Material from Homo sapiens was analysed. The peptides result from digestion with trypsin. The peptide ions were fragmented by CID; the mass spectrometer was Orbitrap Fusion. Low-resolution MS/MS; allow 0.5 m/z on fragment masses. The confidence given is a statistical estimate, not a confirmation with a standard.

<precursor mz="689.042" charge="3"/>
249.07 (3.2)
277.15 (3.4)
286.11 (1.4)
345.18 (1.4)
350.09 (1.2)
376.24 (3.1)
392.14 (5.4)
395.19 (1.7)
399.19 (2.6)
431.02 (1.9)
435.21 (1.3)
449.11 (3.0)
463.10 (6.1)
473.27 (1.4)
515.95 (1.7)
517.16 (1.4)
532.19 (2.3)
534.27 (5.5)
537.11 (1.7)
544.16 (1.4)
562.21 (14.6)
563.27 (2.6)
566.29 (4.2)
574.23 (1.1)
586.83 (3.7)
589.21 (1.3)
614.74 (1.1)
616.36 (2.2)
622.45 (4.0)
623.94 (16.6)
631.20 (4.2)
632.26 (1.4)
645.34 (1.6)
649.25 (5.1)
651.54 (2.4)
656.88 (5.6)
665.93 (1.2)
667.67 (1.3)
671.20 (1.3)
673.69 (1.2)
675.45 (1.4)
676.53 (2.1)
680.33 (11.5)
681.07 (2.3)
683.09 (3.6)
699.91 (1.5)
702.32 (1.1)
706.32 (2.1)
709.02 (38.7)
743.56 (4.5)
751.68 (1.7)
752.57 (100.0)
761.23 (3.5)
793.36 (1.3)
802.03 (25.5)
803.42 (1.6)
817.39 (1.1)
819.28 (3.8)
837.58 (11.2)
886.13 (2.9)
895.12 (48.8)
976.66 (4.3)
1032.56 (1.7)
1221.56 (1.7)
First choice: IYDAVSGIDTQIIYHK(tmt)
Reliability: 0.99
Close rivals: none in contention
Modifications: a TMT 6/10/11-plex tag on K16
Theoretical neutral mass: 2064.1094 Da
Explained intensity: 80%
Bonds covered: 10 of 15
Measured neutral mass: 2064.104 Da
Peak annotations:
  752.57 y11++
  895.12 y14++
  709.02 y10++
  802.03 y12++
  623.94 y8++
  562.21 b5
  680.33 y9++
  837.58 y13++
  463.10 b4
  534.27 a5
  392.14 b3
  649.25 b6
  976.66 y15++
  631.20 b6-H2O
  566.29 y7++
  819.28 b8
  683.09 prec-H2O+++
  277.15 b2
  249.07 a2
  376.24 y1
  563.27 b5 isotope
  706.32 b7
  632.26 b6-H2O isotope